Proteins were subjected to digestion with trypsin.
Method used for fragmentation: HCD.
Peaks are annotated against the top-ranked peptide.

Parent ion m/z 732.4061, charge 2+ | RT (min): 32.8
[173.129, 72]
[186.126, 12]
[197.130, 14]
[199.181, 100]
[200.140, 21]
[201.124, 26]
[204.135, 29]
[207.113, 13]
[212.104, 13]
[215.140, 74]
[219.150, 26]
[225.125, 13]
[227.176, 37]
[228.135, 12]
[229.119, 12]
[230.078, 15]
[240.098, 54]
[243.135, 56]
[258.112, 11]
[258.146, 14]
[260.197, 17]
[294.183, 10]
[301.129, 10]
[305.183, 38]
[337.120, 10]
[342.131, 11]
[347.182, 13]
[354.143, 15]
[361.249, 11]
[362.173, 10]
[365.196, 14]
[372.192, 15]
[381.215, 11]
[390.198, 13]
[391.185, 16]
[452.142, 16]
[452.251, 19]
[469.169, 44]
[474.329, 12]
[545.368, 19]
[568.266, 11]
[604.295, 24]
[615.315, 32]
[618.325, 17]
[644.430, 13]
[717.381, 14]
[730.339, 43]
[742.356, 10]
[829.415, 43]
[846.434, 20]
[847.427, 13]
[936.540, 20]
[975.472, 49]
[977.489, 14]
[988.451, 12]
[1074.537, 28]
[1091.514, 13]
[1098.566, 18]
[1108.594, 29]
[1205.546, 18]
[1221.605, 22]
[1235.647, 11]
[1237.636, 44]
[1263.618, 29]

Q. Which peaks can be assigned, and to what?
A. y2 +IK 260.197, y3 +T 361.249, y4 +L 474.329, y5 +A 545.368, y6 +V 644.430, y8 +YE 936.540, y10 +GD 1108.594, y11 +E 1237.636, b2 +II 227.176, a2 199.181

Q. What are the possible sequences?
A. {"IIEGDYEVALTIK": 0.99}

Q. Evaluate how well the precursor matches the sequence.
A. Error in ppm: +3.9 (calculated m/z 732.4032).

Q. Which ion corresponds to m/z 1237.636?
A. The ion y11 gives the peak at m/z 1237.636; it corresponds to the last 11 residues (EGDYEVALTIK), charge 1+.

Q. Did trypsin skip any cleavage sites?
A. Missed sites: 0.

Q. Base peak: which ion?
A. mz=199.181; ion=a2; description=the first 2 residues (II), charge 1+, minus CO